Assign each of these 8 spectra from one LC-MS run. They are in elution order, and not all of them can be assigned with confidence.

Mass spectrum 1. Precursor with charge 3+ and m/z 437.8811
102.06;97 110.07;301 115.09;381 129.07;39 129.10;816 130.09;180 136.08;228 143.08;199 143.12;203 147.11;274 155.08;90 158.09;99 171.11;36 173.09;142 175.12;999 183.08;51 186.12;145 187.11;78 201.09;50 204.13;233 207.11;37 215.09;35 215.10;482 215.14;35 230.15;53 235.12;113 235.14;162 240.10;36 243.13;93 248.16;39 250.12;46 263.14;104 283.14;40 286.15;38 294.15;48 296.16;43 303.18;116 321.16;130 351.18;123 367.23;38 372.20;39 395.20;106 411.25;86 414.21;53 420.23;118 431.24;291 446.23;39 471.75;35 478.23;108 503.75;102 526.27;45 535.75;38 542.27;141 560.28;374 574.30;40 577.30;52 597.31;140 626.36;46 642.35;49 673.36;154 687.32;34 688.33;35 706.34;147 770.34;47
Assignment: AAVDGKEM(ox)VTM(ox)K
Confidence: 99%
Close rivals: none
Modified residues: oxidation on M8 and oxidation on M11
Elemental formula: C53H94N14O20S2
Calculated mass: 1310.6210 Da
Backbone bonds with an ion: 8 of 11
Assignments:
102.06;97 [immonium E] 110.07;301 [n/a] 115.09;381 [a2] 129.07;39 [n/a] 129.10;816 [y1-H2O] 130.09;180 [y1-NH3] 136.08;228 [n/a] 143.08;199 [b2] 143.12;203 [n/a] 147.11;274 [y1] 155.08;90 [n/a] 158.09;99 [n/a] 171.11;36 [n/a] 173.09;142 [n/a] 175.12;999 [n/a] 183.08;51 [n/a] 186.12;145 [n/a] 187.11;78 [n/a] 201.09;50 [n/a] 204.13;233 [n/a] 207.11;37 [n/a] 215.09;35 [n/a] 215.10;482 [n/a] 215.14;35 [n/a] 230.15;53 [y2-CH4SO] 235.12;113 [n/a] 235.14;162 [n/a] 240.10;36 [n/a] 243.13;93 [n/a] 248.16;39 [n/a] 250.12;46 [n/a] 263.14;104 [b6-NH3(2+)] 283.14;40 [n/a] 286.15;38 [n/a] 294.15;48 [y2] 296.16;43 [n/a] 303.18;116 [n/a] 321.16;130 [y5(2+)] 351.18;123 [n/a] 367.23;38 [n/a] 372.20;39 [n/a] 395.20;106 [y3] 411.25;86 [n/a] 414.21;53 [n/a] 420.23;118 [n/a] 431.24;291 [n/a] 446.23;39 [y8-CH4SO(2+)] 471.75;35 [n/a] 478.23;108 [y8(2+)] 503.75;102 [y9-CH4SO(2+)] 526.27;45 [n/a] 535.75;38 [y9(2+)] 542.27;141 [n/a] 560.28;374 [n/a] 574.30;40 [n/a] 577.30;52 [y5-CH4SO] 597.31;140 [n/a] 626.36;46 [n/a] 642.35;49 [n/a] 673.36;154 [n/a] 687.32;34 [n/a] 688.33;35 [n/a] 706.34;147 [y6-CH4SO] 770.34;47 [y6]

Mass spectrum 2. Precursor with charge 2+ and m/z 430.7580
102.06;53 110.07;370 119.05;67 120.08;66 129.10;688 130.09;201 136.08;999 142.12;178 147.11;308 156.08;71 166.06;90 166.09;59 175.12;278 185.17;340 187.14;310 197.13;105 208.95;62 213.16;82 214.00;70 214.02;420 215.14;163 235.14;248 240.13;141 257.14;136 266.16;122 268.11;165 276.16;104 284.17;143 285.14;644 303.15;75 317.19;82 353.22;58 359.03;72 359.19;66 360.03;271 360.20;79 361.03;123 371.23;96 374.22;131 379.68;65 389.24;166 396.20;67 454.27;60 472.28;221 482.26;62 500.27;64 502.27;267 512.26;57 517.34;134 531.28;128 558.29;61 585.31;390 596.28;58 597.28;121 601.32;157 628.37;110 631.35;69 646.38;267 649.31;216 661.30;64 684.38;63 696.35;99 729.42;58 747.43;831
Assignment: ITEKLEK
Confidence: 99%
Close rivals: none
Modified residues: none
Elemental formula: C38H69N9O13
Calculated mass: 859.5015 Da
Backbone bonds with an ion: 6 of 6
Assignments:
102.06;53 [immonium E] 110.07;370 [n/a] 119.05;67 [n/a] 120.08;66 [n/a] 129.10;688 [y1-H2O] 130.09;201 [y1-NH3] 136.08;999 [n/a] 142.12;178 [n/a] 147.11;308 [y1] 156.08;71 [n/a] 166.06;90 [n/a] 166.09;59 [n/a] 175.12;278 [n/a] 185.17;340 [n/a] 187.14;310 [a2] 197.13;105 [b2-H2O] 208.95;62 [n/a] 213.16;82 [n/a] 214.00;70 [n/a] 214.02;420 [n/a] 215.14;163 [b2] 235.14;248 [n/a] 240.13;141 [n/a] 257.14;136 [n/a] 266.16;122 [n/a] 268.11;165 [n/a] 276.16;104 [y2] 284.17;143 [n/a] 285.14;644 [n/a] 303.15;75 [n/a] 317.19;82 [n/a] 353.22;58 [n/a] 359.03;72 [n/a] 359.19;66 [internal TEK] 360.03;271 [n/a] 360.20;79 [n/a] 361.03;123 [n/a] 371.23;96 [y3-H2O] 374.22;131 [y6(2+)] 379.68;65 [n/a] 389.24;166 [y3] 396.20;67 [n/a] 454.27;60 [b4-H2O] 472.28;221 [b4] 482.26;62 [n/a] 500.27;64 [internal EKLE] 502.27;267 [n/a] 512.26;57 [n/a] 517.34;134 [y4] 531.28;128 [n/a] 558.29;61 [n/a] 585.31;390 [n/a] 596.28;58 [n/a] 597.28;121 [n/a] 601.32;157 [n/a] 628.37;110 [y5-H2O] 631.35;69 [n/a] 646.38;267 [y5] 649.31;216 [n/a] 661.30;64 [n/a] 684.38;63 [n/a] 696.35;99 [n/a] 729.42;58 [y6-H2O] 747.43;831 [y6]

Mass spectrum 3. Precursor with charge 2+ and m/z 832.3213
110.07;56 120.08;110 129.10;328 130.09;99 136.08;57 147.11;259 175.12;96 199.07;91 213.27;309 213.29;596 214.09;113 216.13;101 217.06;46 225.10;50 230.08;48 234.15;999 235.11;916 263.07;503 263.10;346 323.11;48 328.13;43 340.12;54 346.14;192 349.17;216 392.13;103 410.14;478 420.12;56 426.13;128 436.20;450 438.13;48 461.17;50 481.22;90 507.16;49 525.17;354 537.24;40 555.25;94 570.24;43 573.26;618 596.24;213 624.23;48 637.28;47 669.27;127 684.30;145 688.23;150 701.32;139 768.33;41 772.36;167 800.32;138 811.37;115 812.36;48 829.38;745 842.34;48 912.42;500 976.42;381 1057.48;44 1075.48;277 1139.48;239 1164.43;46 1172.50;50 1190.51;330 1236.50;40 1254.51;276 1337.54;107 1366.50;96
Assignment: DFM(ox)DYM(ox)GAQHSDSK
Confidence: 99%
Close rivals: none
Modified residues: oxidation on M3 and oxidation on M6
Elemental formula: C68H98N18O27S2
Calculated mass: 1662.6290 Da
Backbone bonds with an ion: 12 of 13
Assignments:
110.07;56 [immonium H] 120.08;110 [immonium F] 129.10;328 [y1-H2O] 130.09;99 [y1-NH3] 136.08;57 [immonium Y] 147.11;259 [y1] 175.12;96 [n/a] 199.07;91 [n/a] 213.27;309 [n/a] 213.29;596 [n/a] 214.09;113 [n/a] 216.13;101 [y2-H2O] 217.06;46 [n/a] 225.10;50 [internal HS] 230.08;48 [n/a] 234.15;999 [y2] 235.11;916 [a2] 263.07;503 [internal M(ox)D] 263.10;346 [b2] 323.11;48 [n/a] 328.13;43 [n/a] 340.12;54 [internal HSD] 346.14;192 [b3-CH4SO] 349.17;216 [y3] 392.13;103 [b3-H2O] 410.14;478 [b3] 420.12;56 [n/a] 426.13;128 [internal M(ox)DY] 436.20;450 [y4] 438.13;48 [n/a] 461.17;50 [b4-CH4SO] 481.22;90 [n/a] 507.16;49 [b4-H2O] 525.17;354 [b4] 537.24;40 [n/a] 555.25;94 [y5-H2O] 570.24;43 [y10(2+)] 573.26;618 [y5] 596.24;213 [n/a] 624.23;48 [b5-CH4SO] 637.28;47 [n/a] 669.27;127 [n/a] 684.30;145 [y6-NH3] 688.23;150 [b5] 701.32;139 [y6] 768.33;41 [n/a] 772.36;167 [y7] 800.32;138 [parent-CH4SO(2+)] 811.37;115 [y8-H2O] 812.36;48 [y8-NH3] 829.38;745 [y8] 842.34;48 [n/a] 912.42;500 [y9-CH4SO] 976.42;381 [y9] 1057.48;44 [n/a] 1075.48;277 [y10-CH4SO] 1139.48;239 [y10] 1164.43;46 [n/a] 1172.50;50 [n/a] 1190.51;330 [y11-CH4SO] 1236.50;40 [y11-H2O] 1254.51;276 [y11] 1337.54;107 [y12-CH4SO] 1366.50;96 [b12-CH4SO]

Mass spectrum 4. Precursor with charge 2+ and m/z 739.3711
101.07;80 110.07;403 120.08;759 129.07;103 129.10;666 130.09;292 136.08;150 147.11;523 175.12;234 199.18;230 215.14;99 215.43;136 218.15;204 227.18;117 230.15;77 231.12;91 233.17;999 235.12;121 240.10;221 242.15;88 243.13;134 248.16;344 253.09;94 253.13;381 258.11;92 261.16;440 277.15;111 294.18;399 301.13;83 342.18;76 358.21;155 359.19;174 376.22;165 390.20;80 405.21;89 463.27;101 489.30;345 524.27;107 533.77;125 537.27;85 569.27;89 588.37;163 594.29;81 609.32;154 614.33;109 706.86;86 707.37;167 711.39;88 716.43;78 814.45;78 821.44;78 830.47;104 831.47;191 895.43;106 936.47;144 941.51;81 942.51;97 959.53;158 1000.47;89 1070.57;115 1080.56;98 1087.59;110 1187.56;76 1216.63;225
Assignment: ILNHDM(ox)TLTEFK
Confidence: 99%
Close rivals: none
Modified residues: oxidation on M6
Elemental formula: C65H104N16O21S
Calculated mass: 1476.7283 Da
Backbone bonds with an ion: 6 of 11
Assignments:
101.07;80 [n/a] 110.07;403 [immonium H] 120.08;759 [immonium F] 129.07;103 [n/a] 129.10;666 [y1-H2O] 130.09;292 [y1-NH3] 136.08;150 [n/a] 147.11;523 [y1] 175.12;234 [n/a] 199.18;230 [a2] 215.14;99 [n/a] 215.43;136 [n/a] 218.15;204 [n/a] 227.18;117 [b2] 230.15;77 [n/a] 231.12;91 [n/a] 233.17;999 [n/a] 235.12;121 [n/a] 240.10;221 [n/a] 242.15;88 [n/a] 243.13;134 [n/a] 248.16;344 [n/a] 253.09;94 [n/a] 253.13;381 [n/a] 258.11;92 [n/a] 261.16;440 [n/a] 277.15;111 [y2-NH3] 294.18;399 [y2] 301.13;83 [n/a] 342.18;76 [n/a] 358.21;155 [n/a] 359.19;174 [n/a] 376.22;165 [n/a] 390.20;80 [n/a] 405.21;89 [y3-H2O] 463.27;101 [n/a] 489.30;345 [n/a] 524.27;107 [y4] 533.77;125 [n/a] 537.27;85 [y9-CH4SO(2+)] 569.27;89 [y9(2+)] 588.37;163 [n/a] 594.29;81 [n/a] 609.32;154 [n/a] 614.33;109 [n/a] 706.86;86 [n/a] 707.37;167 [parent-CH4SO(2+)] 711.39;88 [n/a] 716.43;78 [n/a] 814.45;78 [n/a] 821.44;78 [y7-CH4SO] 830.47;104 [n/a] 831.47;191 [n/a] 895.43;106 [n/a] 936.47;144 [b8-H2O] 941.51;81 [n/a] 942.51;97 [n/a] 959.53;158 [n/a] 1000.47;89 [y8] 1070.57;115 [n/a] 1080.56;98 [n/a] 1087.59;110 [n/a] 1187.56;76 [y10-CH4SO] 1216.63;225 [n/a]

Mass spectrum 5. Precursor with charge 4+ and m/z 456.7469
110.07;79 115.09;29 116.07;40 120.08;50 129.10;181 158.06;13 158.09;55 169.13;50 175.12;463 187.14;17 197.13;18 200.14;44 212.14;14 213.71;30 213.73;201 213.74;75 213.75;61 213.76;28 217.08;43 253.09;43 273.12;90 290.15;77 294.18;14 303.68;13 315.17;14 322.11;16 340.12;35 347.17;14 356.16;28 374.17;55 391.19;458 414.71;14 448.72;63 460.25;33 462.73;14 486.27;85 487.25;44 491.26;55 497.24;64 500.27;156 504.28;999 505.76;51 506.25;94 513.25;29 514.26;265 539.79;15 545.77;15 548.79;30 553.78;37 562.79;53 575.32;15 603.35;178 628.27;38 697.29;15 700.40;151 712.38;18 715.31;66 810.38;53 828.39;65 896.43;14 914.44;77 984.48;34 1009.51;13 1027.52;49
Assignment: AKDFIHDSLPPVLTDR
Confidence: 98%
Close rivals: none
Modified residues: none
Elemental formula: C82H130N22O25
Calculated mass: 1822.9577 Da
Backbone bonds with an ion: 12 of 15
Assignments:
110.07;79 [immonium H] 115.09;29 [n/a] 116.07;40 [n/a] 120.08;50 [immonium F] 129.10;181 [n/a] 158.06;13 [n/a] 158.09;55 [y1-NH3] 169.13;50 [internal PV-CO] 175.12;463 [y1] 187.14;17 [n/a] 197.13;18 [internal PV] 200.14;44 [b2] 212.14;14 [n/a] 213.71;30 [n/a] 213.73;201 [n/a] 213.74;75 [n/a] 213.75;61 [n/a] 213.76;28 [n/a] 217.08;43 [internal TD] 253.09;43 [internal HD] 273.12;90 [y2-NH3] 290.15;77 [y2] 294.18;14 [internal PPV] 303.68;13 [n/a] 315.17;14 [b3] 322.11;16 [internal HDS-H2O] 340.12;35 [internal HDS] 347.17;14 [n/a] 356.16;28 [n/a] 374.17;55 [y3-NH3] 391.19;458 [y3] 414.71;14 [n/a] 448.72;63 [b8-H2O(2+)] 460.25;33 [n/a] 462.73;14 [n/a] 486.27;85 [y4-H2O] 487.25;44 [y4-NH3] 491.26;55 [n/a] 497.24;64 [n/a] 500.27;156 [n/a] 504.28;999 [y4] 505.76;51 [n/a] 506.25;94 [n/a] 513.25;29 [internal DFIH] 514.26;265 [b9(2+)] 539.79;15 [n/a] 545.77;15 [n/a] 548.79;30 [n/a] 553.78;37 [b10-H2O(2+)] 562.79;53 [b10(2+)] 575.32;15 [b5] 603.35;178 [y5] 628.27;38 [n/a] 697.29;15 [n/a] 700.40;151 [y6] 712.38;18 [b6] 715.31;66 [n/a] 810.38;53 [b7-NH3] 828.39;65 [n/a] 896.43;14 [b8-H2O] 914.44;77 [b8] 984.48;34 [n/a] 1009.51;13 [b9-H2O] 1027.52;49 [b9]

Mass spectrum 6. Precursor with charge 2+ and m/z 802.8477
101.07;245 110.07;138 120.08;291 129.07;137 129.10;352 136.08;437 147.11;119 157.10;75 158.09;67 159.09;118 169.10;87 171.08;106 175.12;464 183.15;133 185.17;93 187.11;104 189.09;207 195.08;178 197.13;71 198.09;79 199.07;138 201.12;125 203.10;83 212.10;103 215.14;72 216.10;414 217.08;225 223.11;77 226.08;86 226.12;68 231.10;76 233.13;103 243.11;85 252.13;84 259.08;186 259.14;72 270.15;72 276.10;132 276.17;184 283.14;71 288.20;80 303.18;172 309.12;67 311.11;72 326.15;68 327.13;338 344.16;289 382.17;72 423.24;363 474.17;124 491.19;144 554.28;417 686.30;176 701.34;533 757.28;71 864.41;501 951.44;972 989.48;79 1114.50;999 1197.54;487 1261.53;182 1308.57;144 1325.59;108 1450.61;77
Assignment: TNQM(ox)YSYFMFTR
Confidence: 99%
Close rivals: none
Modified residues: oxidation on M4
Elemental formula: C72H101N17O21S2
Calculated mass: 1603.6799 Da
Backbone bonds with an ion: 10 of 11
Assignments:
101.07;245 [immonium Q] 110.07;138 [n/a] 120.08;291 [immonium F] 129.07;137 [n/a] 129.10;352 [n/a] 136.08;437 [immonium Y] 147.11;119 [n/a] 157.10;75 [n/a] 158.09;67 [y1-NH3] 159.09;118 [n/a] 169.10;87 [n/a] 171.08;106 [n/a] 175.12;464 [y1] 183.15;133 [n/a] 185.17;93 [n/a] 187.11;104 [n/a] 189.09;207 [n/a] 195.08;178 [n/a] 197.13;71 [n/a] 198.09;79 [b2-H2O] 199.07;138 [b2-NH3] 201.12;125 [n/a] 203.10;83 [n/a] 212.10;103 [n/a] 215.14;72 [n/a] 216.10;414 [b2] 217.08;225 [n/a] 223.11;77 [n/a] 226.08;86 [n/a] 226.12;68 [n/a] 231.10;76 [n/a] 233.13;103 [n/a] 243.11;85 [internal NQ] 252.13;84 [n/a] 259.08;186 [n/a] 259.14;72 [y2-NH3] 270.15;72 [n/a] 276.10;132 [internal QM(ox)] 276.17;184 [y2] 283.14;71 [n/a] 288.20;80 [n/a] 303.18;172 [n/a] 309.12;67 [n/a] 311.11;72 [internal M(ox)Y] 326.15;68 [b3-H2O] 327.13;338 [b3-NH3] 344.16;289 [b3] 382.17;72 [n/a] 423.24;363 [y3] 474.17;124 [b4-NH3] 491.19;144 [b4] 554.28;417 [y4] 686.30;176 [y10-H2O(2+)] 701.34;533 [y5] 757.28;71 [n/a] 864.41;501 [y6] 951.44;972 [y7] 989.48;79 [n/a] 1114.50;999 [y8] 1197.54;487 [y9-CH4SO] 1261.53;182 [y9] 1308.57;144 [n/a] 1325.59;108 [y10-CH4SO] 1450.61;77 [n/a]

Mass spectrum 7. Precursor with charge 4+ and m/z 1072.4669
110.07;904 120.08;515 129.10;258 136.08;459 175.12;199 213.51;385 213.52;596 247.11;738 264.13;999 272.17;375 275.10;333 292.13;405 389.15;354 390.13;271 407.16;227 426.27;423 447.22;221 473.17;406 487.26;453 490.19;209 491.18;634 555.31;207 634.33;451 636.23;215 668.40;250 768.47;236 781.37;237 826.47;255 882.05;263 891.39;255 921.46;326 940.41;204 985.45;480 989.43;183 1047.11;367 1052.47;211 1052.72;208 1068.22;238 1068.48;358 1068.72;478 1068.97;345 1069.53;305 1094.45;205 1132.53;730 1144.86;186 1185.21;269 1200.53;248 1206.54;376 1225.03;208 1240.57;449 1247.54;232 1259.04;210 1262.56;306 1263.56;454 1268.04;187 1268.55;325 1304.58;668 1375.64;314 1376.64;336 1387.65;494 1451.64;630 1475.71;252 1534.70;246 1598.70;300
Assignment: QYDTYGEEGLKDGHQSSHGDIFSHFFGDFGFM(ox)FGGTPR
Confidence: 90%
Close rivals: none
Modified residues: oxidation on M32
Elemental formula: C193H260N50O61S
Calculated mass: 4285.8501 Da
Backbone bonds with an ion: 13 of 37
Assignments:
110.07;904 [immonium H] 120.08;515 [immonium F] 129.10;258 [n/a] 136.08;459 [immonium Y] 175.12;199 [y1] 213.51;385 [n/a] 213.52;596 [n/a] 247.11;738 [n/a] 264.13;999 [a2] 272.17;375 [y2] 275.10;333 [b2-NH3] 292.13;405 [b2] 389.15;354 [b3-H2O] 390.13;271 [b3-NH3] 407.16;227 [b3] 426.27;423 [n/a] 447.22;221 [n/a] 473.17;406 [n/a] 487.26;453 [y5] 490.19;209 [b4-H2O] 491.18;634 [b4-NH3] 555.31;207 [n/a] 634.33;451 [y6] 636.23;215 [n/a] 668.40;250 [n/a] 768.47;236 [n/a] 781.37;237 [y7] 826.47;255 [n/a] 882.05;263 [n/a] 891.39;255 [n/a] 921.46;326 [y9-CH4SO] 940.41;204 [n/a] 985.45;480 [y9] 989.43;183 [n/a] 1047.11;367 [n/a] 1052.47;211 [n/a] 1052.72;208 [n/a] 1068.22;238 [parent-NH3(4+)] 1068.48;358 [n/a] 1068.72;478 [n/a] 1068.97;345 [n/a] 1069.53;305 [n/a] 1094.45;205 [b20-NH3(2+)] 1132.53;730 [y10] 1144.86;186 [n/a] 1185.21;269 [n/a] 1200.53;248 [n/a] 1206.54;376 [n/a] 1225.03;208 [n/a] 1240.57;449 [y12-CH4SO] 1247.54;232 [y11] 1259.04;210 [n/a] 1262.56;306 [n/a] 1263.56;454 [n/a] 1268.04;187 [b23-NH3(2+)] 1268.55;325 [b23-NH3(2+) isotope] 1304.58;668 [y12] 1375.64;314 [n/a] 1376.64;336 [n/a] 1387.65;494 [y13-CH4SO] 1451.64;630 [y13] 1475.71;252 [n/a] 1534.70;246 [n/a] 1598.70;300 [y14]

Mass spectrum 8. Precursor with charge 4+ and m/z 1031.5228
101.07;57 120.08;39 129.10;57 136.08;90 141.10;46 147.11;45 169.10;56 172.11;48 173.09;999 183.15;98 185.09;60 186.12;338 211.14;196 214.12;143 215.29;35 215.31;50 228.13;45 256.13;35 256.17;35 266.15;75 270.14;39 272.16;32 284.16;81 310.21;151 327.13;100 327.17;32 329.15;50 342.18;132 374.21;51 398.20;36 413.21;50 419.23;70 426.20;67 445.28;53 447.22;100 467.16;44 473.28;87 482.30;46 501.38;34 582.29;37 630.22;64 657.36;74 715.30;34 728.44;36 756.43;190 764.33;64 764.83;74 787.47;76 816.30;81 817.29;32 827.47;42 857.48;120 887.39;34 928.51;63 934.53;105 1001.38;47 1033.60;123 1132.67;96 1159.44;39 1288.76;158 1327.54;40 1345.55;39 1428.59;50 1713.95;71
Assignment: NVQAEEM(ox)VEFSSGLKGMSLNLEPDNVGVVVFGNDKLIK
Confidence: 50%
Close rivals: NVQAEEMVEFSSGLKGM(ox)SLNLEPDNVGVVVFGNDKLIK (confidence 40%)
The doubt is over which residue is modified.
Assignments for the leading candidate:
101.07;57 [immonium Q] 120.08;39 [immonium F] 129.10;57 [y1-H2O] 136.08;90 [n/a] 141.10;46 [n/a] 147.11;45 [y1] 169.10;56 [n/a] 172.11;48 [n/a] 173.09;999 [n/a] 183.15;98 [n/a] 185.09;60 [n/a] 186.12;338 [a2] 211.14;196 [n/a] 214.12;143 [b2] 215.29;35 [n/a] 215.31;50 [n/a] 228.13;45 [n/a] 256.13;35 [n/a] 256.17;35 [internal VGV] 266.15;75 [n/a] 270.14;39 [n/a] 272.16;32 [n/a] 284.16;81 [n/a] 310.21;151 [n/a] 327.13;100 [internal PDN] 327.17;32 [n/a] 329.15;50 [internal QAE] 342.18;132 [b3] 374.21;51 [n/a] 398.20;36 [n/a] 413.21;50 [b4] 419.23;70 [n/a] 426.20;67 [internal PDNV] 445.28;53 [internal VVVF] 447.22;100 [n/a] 467.16;44 [n/a] 473.28;87 [n/a] 482.30;46 [n/a] 501.38;34 [y4] 582.29;37 [internal PDNVGV] 630.22;64 [n/a] 657.36;74 [n/a] 715.30;34 [n/a] 728.44;36 [n/a] 756.43;190 [n/a] 764.33;64 [n/a] 764.83;74 [n/a] 787.47;76 [y7] 816.30;81 [n/a] 817.29;32 [n/a] 827.47;42 [n/a] 857.48;120 [y16(2+)] 887.39;34 [n/a] 928.51;63 [n/a] 934.53;105 [y8] 1001.38;47 [n/a] 1033.60;123 [y9] 1132.67;96 [y10] 1159.44;39 [n/a] 1288.76;158 [y12] 1327.54;40 [n/a] 1345.55;39 [n/a] 1428.59;50 [n/a] 1713.95;71 [y16]

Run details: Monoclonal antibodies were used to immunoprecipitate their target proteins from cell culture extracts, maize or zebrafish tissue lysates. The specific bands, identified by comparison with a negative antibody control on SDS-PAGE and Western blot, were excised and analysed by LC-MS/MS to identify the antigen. Sample conditions: material: SDS-PAGE gel band of immunoprecipitate; treatment: immunoprecipitation with monoclonal antibody; extract: antibody pull-down, in-gel digest. Enzymatic digestion was performed using trypsin. The peptide ions were fragmented by HCD.